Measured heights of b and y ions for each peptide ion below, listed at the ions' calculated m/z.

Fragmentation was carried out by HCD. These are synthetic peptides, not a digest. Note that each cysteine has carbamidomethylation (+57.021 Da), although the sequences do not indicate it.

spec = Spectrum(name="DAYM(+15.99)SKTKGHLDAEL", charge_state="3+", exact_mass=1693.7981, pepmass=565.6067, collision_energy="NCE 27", ions=[(132.102, 519, "y1"), (187.071, 120, "b2"), (261.145, 20, "y2"), (332.182, 20, "y3"), (350.135, 70, "b3"), (497.170, 40, "b4"), (560.293, 100, "y5"), (568.264, 50, "b10++"), (599.825, 20, "y11++"), (624.806, 160, "b11++"), (673.343, 80, "y12++"), (682.319, 150, "b12++"), (717.838, 300, "b13++"), (754.874, 190, "y13++"), (782.359, 999, "b14++")])

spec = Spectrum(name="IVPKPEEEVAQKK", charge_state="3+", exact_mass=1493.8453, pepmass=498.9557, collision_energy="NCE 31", ions=[(147.113, 140, "y1"), (213.160, 250, "b2"), (275.208, 50, "y2"), (287.190, 20, "y5++"), (403.266, 20, "y3"), (474.303, 70, "y4"), (480.753, 90, "y8++"), (529.280, 519, "y9++"), (573.372, 50, "y5"), (593.327, 120, "y10++"), (641.854, 999, "y11++"), (691.388, 80, "y12++"), (702.414, 20, "y6"), (831.457, 30, "y7"), (922.488, 10, "b8"), (960.500, 10, "y8"), (1057.552, 549, "y9")])

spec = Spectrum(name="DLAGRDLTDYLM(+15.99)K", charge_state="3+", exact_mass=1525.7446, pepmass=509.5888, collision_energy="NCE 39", ions=[(147.113, 674, "y1"), (229.118, 849, "b2"), (257.143, 12, "b5++"), (294.148, 999, "y2"), (300.155, 50, "b3"), (407.232, 262, "y3"), (513.278, 137, "b5"), (570.296, 250, "y4"), (614.306, 225, "y10++"), (628.305, 225, "b6"), (649.824, 375, "y11++"), (685.323, 137, "y5"), (741.389, 50, "b7"), (786.370, 50, "y6"), (842.437, 37, "b8"), (957.464, 62, "b9")])

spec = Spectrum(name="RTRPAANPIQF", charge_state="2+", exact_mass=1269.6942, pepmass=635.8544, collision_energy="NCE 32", ions=[(166.086, 272, "y1"), (294.145, 363, "y2"), (384.217, 363, "b7++"), (414.257, 182, "b3"), (432.744, 726, "b8++"), (489.286, 908, "b9++"), (504.282, 272, "y4"), (553.315, 999, "b10++"), (618.325, 272, "y5"), (767.427, 182, "b7")])

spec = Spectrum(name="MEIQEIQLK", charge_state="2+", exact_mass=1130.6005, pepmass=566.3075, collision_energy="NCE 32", ions=[(147.113, 463, "y1"), (260.197, 130, "y2"), (261.090, 999, "b2"), (374.174, 72, "b3"), (379.724, 29, "y6++"), (388.255, 174, "y3"), (436.266, 58, "y7++"), (501.340, 232, "y4"), (630.382, 376, "y5"), (631.276, 29, "b5"), (758.441, 478, "y6"), (1000.567, 203, "y8")])

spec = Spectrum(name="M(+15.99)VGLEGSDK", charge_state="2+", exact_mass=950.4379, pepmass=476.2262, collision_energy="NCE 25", ions=[(147.113, 140, "y1"), (247.111, 280, "b2"), (304.133, 70, "b3"), (406.193, 180, "y4"), (417.217, 40, "b4"), (535.236, 140, "y5"), (546.259, 10, "b5"), (648.320, 80, "y6"), (705.341, 999, "y7"), (804.410, 110, "y8")])

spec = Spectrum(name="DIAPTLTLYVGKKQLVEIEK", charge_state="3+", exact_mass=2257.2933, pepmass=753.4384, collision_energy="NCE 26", ions=[(147.113, 23, "y1"), (229.118, 744, "b2"), (276.155, 23, "y2"), (300.155, 256, "b3"), (389.239, 23, "y3"), (518.282, 23, "y4"), (586.356, 23, "y10++"), (617.350, 12, "y5"), (635.890, 23, "y11++"), (717.422, 58, "y12++"), (730.435, 12, "y6"), (773.964, 46, "y13++"), (824.488, 151, "y14++"), (858.493, 23, "y7"), (881.030, 105, "y15++"), (931.554, 128, "y16++"), (980.080, 999, "y17++"), (986.588, 12, "y8"), (1015.598, 523, "y18++"), (1171.704, 23, "y10")])

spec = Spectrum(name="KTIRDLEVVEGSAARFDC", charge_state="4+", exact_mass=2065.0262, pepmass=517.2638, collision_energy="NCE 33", ions=[(179.048, 659, "y1"), (294.075, 110, "y2"), (307.685, 30, "b5++"), (364.227, 30, "b6++"), (370.163, 50, "y6++"), (413.679, 20, "y7++"), (428.748, 440, "b7++"), (441.144, 50, "y3"), (478.282, 999, "b8++"), (527.816, 440, "b9++"), (591.660, 60, "b16+++"), (592.338, 170, "b10++"), (597.245, 280, "y4"), (614.362, 30, "b5"), (620.848, 120, "b11++"), (664.364, 40, "b12++"), (668.282, 889, "y5"), (727.446, 40, "b6"), (739.319, 440, "y6"), (826.351, 90, "y7"), (856.489, 330, "b7"), (883.373, 180, "y8"), (955.557, 390, "b8"), (1054.625, 70, "b9")])

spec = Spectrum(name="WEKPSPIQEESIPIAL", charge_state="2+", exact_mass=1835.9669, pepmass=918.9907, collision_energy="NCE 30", ions=[(132.102, 50, "y1"), (203.139, 120, "y2"), (316.129, 80, "b2"), (316.223, 50, "y3"), (413.276, 999, "y4"), (444.224, 40, "b3"), (526.360, 20, "y5"), (541.277, 20, "b4"), (548.277, 30, "b9++"), (612.798, 30, "b10++"), (628.309, 40, "b5"), (656.314, 50, "b11++"), (712.856, 30, "b12++"), (725.362, 20, "b6"), (761.383, 20, "b13++"), (838.446, 80, "b7"), (966.504, 60, "b8"), (1095.547, 30, "b9"), (1224.589, 40, "b10"), (1311.622, 70, "b11"), (1424.706, 340, "b12")])

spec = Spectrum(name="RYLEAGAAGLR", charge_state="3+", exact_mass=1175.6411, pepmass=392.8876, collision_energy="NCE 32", ions=[(175.119, 270, "y1"), (281.653, 50, "b4++"), (288.203, 80, "y2"), (320.172, 200, "b2"), (345.224, 609, "y3"), (416.262, 879, "y4"), (433.256, 420, "b3"), (487.299, 270, "y5"), (544.320, 579, "y6"), (562.298, 999, "b4"), (615.357, 210, "y7"), (633.336, 140, "b5"), (690.357, 539, "b6"), (761.394, 140, "b7")])

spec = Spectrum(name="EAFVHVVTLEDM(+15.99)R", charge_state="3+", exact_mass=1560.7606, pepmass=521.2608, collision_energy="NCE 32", ions=[(175.119, 185, "y1"), (201.087, 136, "b2"), (322.154, 950, "y2"), (340.158, 86, "y5++"), (437.181, 641, "y3"), (558.279, 222, "y9++"), (566.224, 999, "y4"), (584.283, 74, "b5"), (607.814, 74, "y10++"), (679.308, 555, "y5"), (681.348, 148, "y11++"), (683.351, 123, "b6"), (716.866, 25, "y12++"), (780.356, 592, "y6"), (879.424, 284, "y7"), (883.467, 25, "b8"), (978.492, 197, "y8")])

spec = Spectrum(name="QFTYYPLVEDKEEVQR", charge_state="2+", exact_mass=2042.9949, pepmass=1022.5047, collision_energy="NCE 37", ions=[(175.119, 320, "y1"), (276.134, 220, "b2"), (303.178, 100, "y2"), (377.182, 250, "b3"), (402.246, 180, "y3"), (531.289, 170, "y4"), (671.354, 120, "y11++"), (788.426, 659, "y6"), (903.453, 230, "y7"), (1032.496, 150, "y8"), (1131.564, 240, "y9"), (1341.701, 999, "y11"), (1504.764, 110, "y12")])

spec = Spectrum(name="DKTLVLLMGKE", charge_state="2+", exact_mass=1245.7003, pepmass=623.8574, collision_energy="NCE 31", ions=[(148.060, 143, "y1"), (244.129, 999, "b2"), (276.155, 336, "y2"), (333.177, 744, "y3"), (345.177, 510, "b3"), (395.231, 20, "y7++"), (458.261, 275, "b4"), (464.217, 775, "y4"), (550.331, 31, "b10++"), (557.329, 347, "b5"), (566.344, 296, "y10++"), (577.301, 601, "y5"), (670.413, 235, "b6"), (690.385, 938, "y6"), (783.497, 214, "b7"), (789.454, 693, "y7"), (902.538, 540, "y8"), (914.538, 143, "b8"), (971.559, 61, "b9"), (1003.586, 948, "y9")])